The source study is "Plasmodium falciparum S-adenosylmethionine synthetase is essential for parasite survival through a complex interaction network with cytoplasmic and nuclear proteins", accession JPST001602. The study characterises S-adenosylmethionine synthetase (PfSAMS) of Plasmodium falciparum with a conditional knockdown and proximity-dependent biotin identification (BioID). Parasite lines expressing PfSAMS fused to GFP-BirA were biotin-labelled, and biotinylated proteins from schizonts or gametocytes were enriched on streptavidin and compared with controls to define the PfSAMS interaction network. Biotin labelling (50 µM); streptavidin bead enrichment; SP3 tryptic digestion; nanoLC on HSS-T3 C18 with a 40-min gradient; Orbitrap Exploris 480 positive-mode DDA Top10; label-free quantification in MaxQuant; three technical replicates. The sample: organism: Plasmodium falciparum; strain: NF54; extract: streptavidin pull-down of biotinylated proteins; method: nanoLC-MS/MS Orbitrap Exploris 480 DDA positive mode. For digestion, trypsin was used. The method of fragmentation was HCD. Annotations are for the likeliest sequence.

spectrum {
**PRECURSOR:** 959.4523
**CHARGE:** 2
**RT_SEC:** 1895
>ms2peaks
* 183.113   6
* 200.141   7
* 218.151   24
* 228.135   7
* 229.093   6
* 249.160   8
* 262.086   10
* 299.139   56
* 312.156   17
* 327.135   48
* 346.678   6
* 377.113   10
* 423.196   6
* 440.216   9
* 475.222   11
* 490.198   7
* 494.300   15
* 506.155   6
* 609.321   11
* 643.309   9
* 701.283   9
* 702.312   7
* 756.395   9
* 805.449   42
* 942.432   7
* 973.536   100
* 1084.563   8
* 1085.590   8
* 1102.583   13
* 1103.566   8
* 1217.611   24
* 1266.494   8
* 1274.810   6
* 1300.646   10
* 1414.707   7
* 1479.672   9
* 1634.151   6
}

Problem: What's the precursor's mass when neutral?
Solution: It is 1916.890 Da, since (m/z − 1.00728) × 2 gives that value.

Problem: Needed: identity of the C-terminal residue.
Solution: It is lysine (K).

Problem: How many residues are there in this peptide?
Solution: 16 residues in total.

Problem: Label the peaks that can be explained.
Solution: 218.15 -> y2 | 494.30 -> y4 | 609.32 -> y5 | 805.45 -> y7 | 973.54 -> y9 | 1102.58 -> y10 | 1217.61 -> y11 | 327.14 -> b2 | 440.22 -> b3 | 200.14 -> y2-H2O | 1084.56 -> y10-H2O | 1300.65 -> y12-CH4SO | 299.14 -> a2 | 228.14 -> int. LN | 262.09 -> int. NM[Oxidation] | 312.16 -> int. PVD | 377.11 -> int. NM[Oxidation]D | 475.22 -> int. PVDY | 490.20 -> int. LNM[Oxidation]D | 506.16 -> int. NM[Oxidation]DE | 643.31 -> int. PAPVDY

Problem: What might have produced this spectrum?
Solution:
* YYLNM[Oxidation]DEPAPVDYIAK [confident, 99%]

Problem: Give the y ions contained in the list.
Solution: y2, y4, y5, y7, y9, y10 and y11.

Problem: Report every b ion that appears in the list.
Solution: b2 and b3.

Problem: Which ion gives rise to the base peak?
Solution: mz=973.536; ion=y9; description=the last 9 residues (PAPVDYIAK), charge 1+